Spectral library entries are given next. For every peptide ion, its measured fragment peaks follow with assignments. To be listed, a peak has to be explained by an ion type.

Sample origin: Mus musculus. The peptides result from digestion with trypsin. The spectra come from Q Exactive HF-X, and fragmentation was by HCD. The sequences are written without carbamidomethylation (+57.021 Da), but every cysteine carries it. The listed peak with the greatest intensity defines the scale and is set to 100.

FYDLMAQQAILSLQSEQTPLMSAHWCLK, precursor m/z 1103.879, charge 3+
120.08 46 imm. F
136.08 26 imm. Y
159.09 16 imm. W
283.14 46 a2
311.14 19 b2
420.23 13 y3
426.17 100 b3
511.26 17 a4
539.25 28 b4
606.31 10 y4
621.81 23 y10++
670.29 14 b5
743.37 12 y5
814.41 13 y6
901.44 30 y7
1008.49 17 y17++
1032.48 16 y8
1065.02 19 y18++
1065.53 27 y18++ iso1
1121.59 11 y19++
1157.09 17 y20++
1157.59 30 y20++ iso1
1221.12 20 y21++
1242.61 51 y10
1276.63 17 b11-H2O
1285.16 14 y22++
1320.66 28 y23++
1343.67 19 y11
1386.19 15 y24++
1687.80 11 y14
P(correct): 0.99

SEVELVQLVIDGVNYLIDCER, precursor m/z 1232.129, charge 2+
175.12 13 y1
217.08 18 b2
228.13 6 internal VQ
229.12 11 internal EV
243.13 5 internal EL
316.15 22 b3
341.22 20 internal LVQ
342.20 23 internal VEL
427.18 17 b4-H2O
441.27 9 internal VELV
445.19 47 b4
454.30 10 internal LVQL
464.19 37 y3
470.26 6 internal ELVQ
530.28 21 a5
540.27 40 b5-H2O
558.28 78 b5
579.22 63 y4
629.35 10 a6
639.34 30 b6-H2O
657.35 62 b6
692.30 34 y5
767.39 10 b7-H2O
785.41 35 b7
805.39 29 y6
870.50 8 a8
880.48 16 b8-H2O
898.49 75 b8
968.45 21 y7
979.55 8 b9-H2O
997.56 30 b9
1082.49 55 y8
1110.64 8 b10
1181.56 12 y9
1238.59 87 y10
1353.61 80 y11
1466.70 100 y12
1565.77 61 y13
1678.85 26 y14
1789.88 7 y15-NH3
1806.89 14 y15
P(correct): 0.99

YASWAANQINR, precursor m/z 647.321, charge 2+
136.08 58 imm. Y
159.09 27 imm. W
175.12 42 y1
207.11 47 a2
235.11 44 b2
289.16 14 y2
322.14 20 b3
345.16 11 internal ASW
402.25 9 y3
530.31 9 y4
638.31 24 precursor-H2O++
644.35 34 y5
715.39 74 y6
786.42 100 y7
972.50 30 y8
1059.53 43 y9
1130.57 9 y10
P(correct): 0.99

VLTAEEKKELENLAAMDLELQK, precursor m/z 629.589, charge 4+
101.07 8 imm. Q
102.06 12 imm. E
104.05 60 imm. M
129.10 38 y1-H2O
130.09 12 y1-NH3
145.10 9 internal TA-CO
147.11 24 y1
173.09 12 internal TA
175.09 16 internal AM-CO
185.17 97 a2
201.12 14 internal DL-CO
203.08 9 internal AM
213.16 68 b2
215.14 10 internal LT
229.12 9 internal DL
242.15 9 internal LQ
243.13 10 internal EL
247.07 14 internal MD
257.16 10 y2-H2O
258.15 14 y2-NH3
275.17 19 y2
314.21 16 b3
318.11 10 internal AMD
358.16 13 internal DLE
367.23 10 b4-H2O
388.26 32 y3
438.73 14 y7++
499.29 9 y4-H2O
517.30 42 y4
643.33 16 b6
684.36 13 b12-NH3++
692.87 31 b12++
740.41 10 b13-H2O++
740.90 12 b13-NH3++
745.41 100 y6
749.41 18 b13++
776.42 9 b14-NH3++
784.93 12 b14++
820.45 15 b15++
876.45 50 y7
943.49 21 b17++
947.49 67 y8
1018.52 15 y9
P(correct): 0.99